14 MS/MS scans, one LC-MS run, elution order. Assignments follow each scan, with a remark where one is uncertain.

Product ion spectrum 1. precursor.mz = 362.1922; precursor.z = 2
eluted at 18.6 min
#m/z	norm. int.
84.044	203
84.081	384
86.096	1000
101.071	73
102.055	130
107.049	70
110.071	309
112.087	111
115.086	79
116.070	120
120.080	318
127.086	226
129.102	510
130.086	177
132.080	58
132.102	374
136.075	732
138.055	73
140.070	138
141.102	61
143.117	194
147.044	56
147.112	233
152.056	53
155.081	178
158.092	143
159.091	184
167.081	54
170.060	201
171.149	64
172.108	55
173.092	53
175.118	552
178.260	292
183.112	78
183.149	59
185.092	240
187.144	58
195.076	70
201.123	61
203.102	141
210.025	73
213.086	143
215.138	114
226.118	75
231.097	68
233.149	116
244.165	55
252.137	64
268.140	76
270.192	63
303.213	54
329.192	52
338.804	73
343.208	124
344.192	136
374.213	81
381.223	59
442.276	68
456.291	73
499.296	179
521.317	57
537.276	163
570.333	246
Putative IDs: no peptide assigned
Observed mass: 722.370 Da

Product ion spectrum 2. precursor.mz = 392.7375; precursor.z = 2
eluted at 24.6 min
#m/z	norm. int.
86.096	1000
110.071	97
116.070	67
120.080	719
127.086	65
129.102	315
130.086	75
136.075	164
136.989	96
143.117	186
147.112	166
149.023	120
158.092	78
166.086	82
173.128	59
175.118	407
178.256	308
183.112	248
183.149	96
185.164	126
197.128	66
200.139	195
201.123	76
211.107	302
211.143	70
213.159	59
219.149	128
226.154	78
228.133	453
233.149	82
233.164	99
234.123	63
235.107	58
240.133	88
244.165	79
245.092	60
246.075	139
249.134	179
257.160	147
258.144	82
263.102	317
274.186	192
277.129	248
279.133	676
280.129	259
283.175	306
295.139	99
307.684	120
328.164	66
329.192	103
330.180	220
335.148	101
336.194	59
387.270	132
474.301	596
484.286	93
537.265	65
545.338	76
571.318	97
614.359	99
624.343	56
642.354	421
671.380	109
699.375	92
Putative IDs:
#1 LPNSVVR, 0.15
#2 VPNSVLR, 0.15
#3 PAAAAGAKK, 0.05
#4 something unlisted, 0.65
Observed mass: 783.460 Da
Interpreted peaks for the first candidate:
86.096	imm. L/I
175.118	y1
274.186	y2
257.160	y2-17
671.380	y6
183.149	a2
158.092	y1-17
211.143	b2
336.194	y6^2

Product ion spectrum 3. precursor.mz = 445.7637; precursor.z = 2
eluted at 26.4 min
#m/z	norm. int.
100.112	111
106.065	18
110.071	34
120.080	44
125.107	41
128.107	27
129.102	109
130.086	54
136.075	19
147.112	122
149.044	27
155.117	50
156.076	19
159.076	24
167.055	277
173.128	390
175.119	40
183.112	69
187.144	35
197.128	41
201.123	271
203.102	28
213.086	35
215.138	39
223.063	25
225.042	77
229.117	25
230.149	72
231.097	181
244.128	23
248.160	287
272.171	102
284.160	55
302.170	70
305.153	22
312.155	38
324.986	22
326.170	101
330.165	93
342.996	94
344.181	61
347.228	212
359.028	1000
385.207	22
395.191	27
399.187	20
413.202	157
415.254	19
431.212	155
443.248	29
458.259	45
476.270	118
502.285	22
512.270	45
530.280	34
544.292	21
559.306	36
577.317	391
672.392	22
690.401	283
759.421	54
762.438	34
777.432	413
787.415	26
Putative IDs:
#1 LSITEVTK, 0.99
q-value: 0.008; Protein: Unconventional myosin-Id (MYO1D, O94832); Observed mass: 889.513 Da; Residues the ladder does not order: none
Interpreted peaks:
777.432	y7
577.317	y5
173.128	a2
248.160	y2
690.401	y6
201.123	b2
347.228	y3
231.097	TE internal
431.212	SITE internal
147.112	y1
476.270	y4
129.102	y1-18
326.170	ITE-18 internal
330.165	TEV internal
230.149	y2-18
302.170	SIT internal
183.112	b2-18
344.181	ITE internal
284.160	SIT-18 internal
759.421	y7-18
130.086	y1-17
458.259	y4-18
197.128	IT-18 internal
215.138	IT internal
312.155	TEV-18 internal
559.306	y5-18
187.144	IT-28 internal
213.086	TE-18 internal
443.248	ITEV internal
203.102	TE-28 internal
229.117	EV internal
672.392	y6-18
544.292	b5
415.254	b4

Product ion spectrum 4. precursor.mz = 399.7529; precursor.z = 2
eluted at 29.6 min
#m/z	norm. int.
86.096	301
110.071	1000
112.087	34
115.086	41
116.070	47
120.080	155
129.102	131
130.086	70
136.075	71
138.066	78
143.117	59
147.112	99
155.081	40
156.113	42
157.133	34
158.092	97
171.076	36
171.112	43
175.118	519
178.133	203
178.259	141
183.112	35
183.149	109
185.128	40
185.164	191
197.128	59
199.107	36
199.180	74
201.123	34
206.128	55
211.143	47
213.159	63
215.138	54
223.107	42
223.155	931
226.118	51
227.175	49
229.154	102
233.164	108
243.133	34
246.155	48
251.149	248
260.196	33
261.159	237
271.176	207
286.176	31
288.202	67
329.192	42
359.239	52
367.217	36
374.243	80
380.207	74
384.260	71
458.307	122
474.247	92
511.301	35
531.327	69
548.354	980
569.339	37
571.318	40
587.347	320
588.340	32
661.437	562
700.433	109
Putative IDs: no confident match
Observed mass: 797.491 Da

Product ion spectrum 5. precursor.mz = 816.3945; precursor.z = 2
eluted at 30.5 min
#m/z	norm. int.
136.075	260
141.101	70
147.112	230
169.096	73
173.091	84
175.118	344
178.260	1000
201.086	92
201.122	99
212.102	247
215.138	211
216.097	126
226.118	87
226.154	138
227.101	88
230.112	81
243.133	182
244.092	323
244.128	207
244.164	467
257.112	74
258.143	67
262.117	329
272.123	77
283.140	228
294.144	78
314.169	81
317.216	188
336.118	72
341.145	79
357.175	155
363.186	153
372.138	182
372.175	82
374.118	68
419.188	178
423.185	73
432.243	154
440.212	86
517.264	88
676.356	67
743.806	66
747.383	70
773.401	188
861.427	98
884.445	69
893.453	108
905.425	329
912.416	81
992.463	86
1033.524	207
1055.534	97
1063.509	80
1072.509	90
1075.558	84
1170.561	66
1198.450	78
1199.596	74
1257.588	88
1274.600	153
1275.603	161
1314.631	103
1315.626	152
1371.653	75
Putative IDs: unidentified
Observed mass: 1630.774 Da

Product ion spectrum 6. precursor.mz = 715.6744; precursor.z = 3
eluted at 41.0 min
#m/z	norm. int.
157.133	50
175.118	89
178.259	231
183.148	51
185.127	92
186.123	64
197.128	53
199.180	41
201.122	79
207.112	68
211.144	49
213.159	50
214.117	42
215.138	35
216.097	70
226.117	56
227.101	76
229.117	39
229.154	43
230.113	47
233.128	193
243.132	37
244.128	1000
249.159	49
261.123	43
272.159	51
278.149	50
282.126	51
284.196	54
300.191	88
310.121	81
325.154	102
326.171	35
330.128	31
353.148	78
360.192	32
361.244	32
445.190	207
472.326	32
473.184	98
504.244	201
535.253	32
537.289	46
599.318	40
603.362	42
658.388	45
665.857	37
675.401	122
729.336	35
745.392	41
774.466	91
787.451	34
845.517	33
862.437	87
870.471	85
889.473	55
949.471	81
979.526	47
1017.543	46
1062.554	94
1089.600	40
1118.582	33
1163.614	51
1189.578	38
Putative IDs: unassigned
Observed mass: 2144.001 Da

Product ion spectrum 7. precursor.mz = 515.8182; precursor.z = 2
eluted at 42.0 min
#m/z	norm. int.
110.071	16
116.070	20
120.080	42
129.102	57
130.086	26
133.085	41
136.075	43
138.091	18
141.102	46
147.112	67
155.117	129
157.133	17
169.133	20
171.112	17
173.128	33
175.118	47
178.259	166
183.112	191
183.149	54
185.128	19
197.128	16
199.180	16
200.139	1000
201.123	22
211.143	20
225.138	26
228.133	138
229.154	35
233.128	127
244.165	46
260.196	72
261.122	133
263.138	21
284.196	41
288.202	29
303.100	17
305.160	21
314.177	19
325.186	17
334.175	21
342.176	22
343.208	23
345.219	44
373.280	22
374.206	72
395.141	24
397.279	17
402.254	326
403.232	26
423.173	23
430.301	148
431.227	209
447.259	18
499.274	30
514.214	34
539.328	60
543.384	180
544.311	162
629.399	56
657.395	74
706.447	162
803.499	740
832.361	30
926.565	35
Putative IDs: no confident match
Observed mass: 1029.622 Da

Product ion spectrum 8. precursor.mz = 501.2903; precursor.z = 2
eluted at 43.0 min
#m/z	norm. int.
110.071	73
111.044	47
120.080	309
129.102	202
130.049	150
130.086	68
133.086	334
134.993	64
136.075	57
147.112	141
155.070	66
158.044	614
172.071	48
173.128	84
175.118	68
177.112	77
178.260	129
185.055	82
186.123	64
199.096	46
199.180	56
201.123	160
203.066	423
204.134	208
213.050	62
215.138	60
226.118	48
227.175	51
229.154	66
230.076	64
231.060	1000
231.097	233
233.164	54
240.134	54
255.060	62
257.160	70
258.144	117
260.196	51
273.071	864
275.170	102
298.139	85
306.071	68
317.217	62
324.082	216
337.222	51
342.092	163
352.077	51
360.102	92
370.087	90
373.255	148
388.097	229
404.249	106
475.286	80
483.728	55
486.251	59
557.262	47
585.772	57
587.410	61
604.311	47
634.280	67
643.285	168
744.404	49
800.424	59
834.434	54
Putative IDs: unassigned
Observed mass: 1000.566 Da

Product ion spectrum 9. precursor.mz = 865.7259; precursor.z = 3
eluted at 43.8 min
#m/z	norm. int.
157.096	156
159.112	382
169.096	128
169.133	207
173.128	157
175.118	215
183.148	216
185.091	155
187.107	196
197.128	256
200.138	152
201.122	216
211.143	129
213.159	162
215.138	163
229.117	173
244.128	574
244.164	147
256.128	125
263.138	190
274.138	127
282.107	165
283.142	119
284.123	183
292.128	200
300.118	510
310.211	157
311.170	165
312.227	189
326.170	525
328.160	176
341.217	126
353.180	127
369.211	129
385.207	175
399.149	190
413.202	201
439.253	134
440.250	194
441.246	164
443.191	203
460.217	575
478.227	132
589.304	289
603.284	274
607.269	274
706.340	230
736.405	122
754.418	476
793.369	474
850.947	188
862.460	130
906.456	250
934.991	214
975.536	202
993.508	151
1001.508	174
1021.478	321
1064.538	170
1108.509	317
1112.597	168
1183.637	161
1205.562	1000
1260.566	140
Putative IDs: unknown
Observed mass: 2594.156 Da

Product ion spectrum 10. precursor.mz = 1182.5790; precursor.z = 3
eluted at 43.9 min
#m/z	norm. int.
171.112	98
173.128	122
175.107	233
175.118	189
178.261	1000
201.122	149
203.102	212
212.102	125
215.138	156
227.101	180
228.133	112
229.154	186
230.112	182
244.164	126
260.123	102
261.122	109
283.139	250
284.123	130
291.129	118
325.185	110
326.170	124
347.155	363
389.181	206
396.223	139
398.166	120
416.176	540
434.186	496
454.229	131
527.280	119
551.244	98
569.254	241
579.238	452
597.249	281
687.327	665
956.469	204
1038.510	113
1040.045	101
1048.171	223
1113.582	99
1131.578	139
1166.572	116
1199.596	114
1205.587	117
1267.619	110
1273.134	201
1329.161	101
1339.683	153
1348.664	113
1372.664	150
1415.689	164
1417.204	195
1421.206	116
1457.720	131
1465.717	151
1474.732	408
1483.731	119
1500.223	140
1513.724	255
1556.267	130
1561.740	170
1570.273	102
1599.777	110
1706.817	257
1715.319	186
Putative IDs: unidentified
Observed mass: 3544.715 Da

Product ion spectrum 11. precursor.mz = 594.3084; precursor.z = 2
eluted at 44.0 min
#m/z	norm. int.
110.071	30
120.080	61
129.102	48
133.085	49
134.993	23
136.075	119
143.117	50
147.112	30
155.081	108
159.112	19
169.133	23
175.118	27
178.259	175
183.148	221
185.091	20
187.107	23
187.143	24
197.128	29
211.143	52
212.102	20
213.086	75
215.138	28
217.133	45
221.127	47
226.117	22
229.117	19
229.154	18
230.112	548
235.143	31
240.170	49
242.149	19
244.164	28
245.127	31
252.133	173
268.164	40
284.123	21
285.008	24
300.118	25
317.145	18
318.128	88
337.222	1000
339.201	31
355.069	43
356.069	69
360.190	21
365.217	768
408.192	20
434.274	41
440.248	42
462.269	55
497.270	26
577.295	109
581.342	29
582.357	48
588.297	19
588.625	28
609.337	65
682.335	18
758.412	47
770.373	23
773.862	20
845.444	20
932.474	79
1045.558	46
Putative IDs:
#1 LQSSYFPAFK, 0.25
#2 something unlisted, 0.75
Observed mass: 1186.602 Da
Interpreted peaks:
365.217	y3
136.075	imm. Y
609.337	y5
120.080	imm. F
462.269	y4
129.102	y1-18
147.112	y1
408.192	YFP internal
242.149	b2

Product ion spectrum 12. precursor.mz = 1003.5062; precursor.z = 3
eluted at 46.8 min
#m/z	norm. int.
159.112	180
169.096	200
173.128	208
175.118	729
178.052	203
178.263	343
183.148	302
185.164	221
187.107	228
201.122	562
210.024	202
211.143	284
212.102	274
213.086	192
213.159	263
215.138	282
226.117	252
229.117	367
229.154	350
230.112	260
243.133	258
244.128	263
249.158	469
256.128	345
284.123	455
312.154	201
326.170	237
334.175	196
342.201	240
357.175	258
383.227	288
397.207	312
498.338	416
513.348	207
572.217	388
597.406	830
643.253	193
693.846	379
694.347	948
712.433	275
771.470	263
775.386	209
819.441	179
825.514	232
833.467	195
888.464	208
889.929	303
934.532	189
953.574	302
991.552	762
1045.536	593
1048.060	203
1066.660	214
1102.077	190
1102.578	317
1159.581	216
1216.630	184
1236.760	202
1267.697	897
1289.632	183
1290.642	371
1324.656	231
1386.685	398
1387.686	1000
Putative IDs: no confident match
Observed mass: 3007.497 Da

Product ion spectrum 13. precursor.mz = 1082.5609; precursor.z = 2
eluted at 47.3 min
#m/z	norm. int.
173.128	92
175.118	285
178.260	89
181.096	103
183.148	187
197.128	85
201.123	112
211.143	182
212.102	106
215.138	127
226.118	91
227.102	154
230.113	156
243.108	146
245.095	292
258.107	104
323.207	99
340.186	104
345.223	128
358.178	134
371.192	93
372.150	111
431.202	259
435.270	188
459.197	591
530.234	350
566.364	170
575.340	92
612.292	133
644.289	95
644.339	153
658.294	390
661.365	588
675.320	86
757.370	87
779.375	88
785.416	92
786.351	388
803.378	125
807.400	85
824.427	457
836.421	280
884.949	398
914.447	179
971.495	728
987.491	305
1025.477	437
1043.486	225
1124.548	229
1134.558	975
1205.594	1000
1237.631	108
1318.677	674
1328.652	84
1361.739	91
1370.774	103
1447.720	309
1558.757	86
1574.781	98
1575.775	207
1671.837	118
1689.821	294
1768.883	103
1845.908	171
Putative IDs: none found
Observed mass: 2163.107 Da

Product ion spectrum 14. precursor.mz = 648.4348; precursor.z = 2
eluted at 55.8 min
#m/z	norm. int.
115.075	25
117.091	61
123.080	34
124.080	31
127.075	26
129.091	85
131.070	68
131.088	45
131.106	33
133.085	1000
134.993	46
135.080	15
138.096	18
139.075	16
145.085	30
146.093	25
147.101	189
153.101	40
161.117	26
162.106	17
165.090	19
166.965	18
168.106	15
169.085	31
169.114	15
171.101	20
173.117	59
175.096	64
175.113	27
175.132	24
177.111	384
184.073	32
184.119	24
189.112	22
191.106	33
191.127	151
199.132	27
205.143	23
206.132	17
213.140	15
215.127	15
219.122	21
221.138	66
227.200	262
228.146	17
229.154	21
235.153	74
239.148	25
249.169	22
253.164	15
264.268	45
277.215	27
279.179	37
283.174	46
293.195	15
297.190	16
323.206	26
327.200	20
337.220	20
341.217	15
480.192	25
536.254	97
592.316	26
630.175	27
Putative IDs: none found
Observed mass: 1294.855 Da

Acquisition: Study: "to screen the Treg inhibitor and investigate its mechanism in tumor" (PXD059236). The sample under study is from Homo sapiens. The sample: strain: HEK293T expressing RUNX1-Clu-Myc; genotype: overexpression of RUNX1-Clu-Myc; treatment: MG132 then Lanatoside C; dose: MG132 5 µM; time: MG132 1 h, then Lanatoside C 6 h. Cleavage enzyme: trypsin. Precursors were fragmented using HCD; instrument: Orbitrap Fusion Lumos.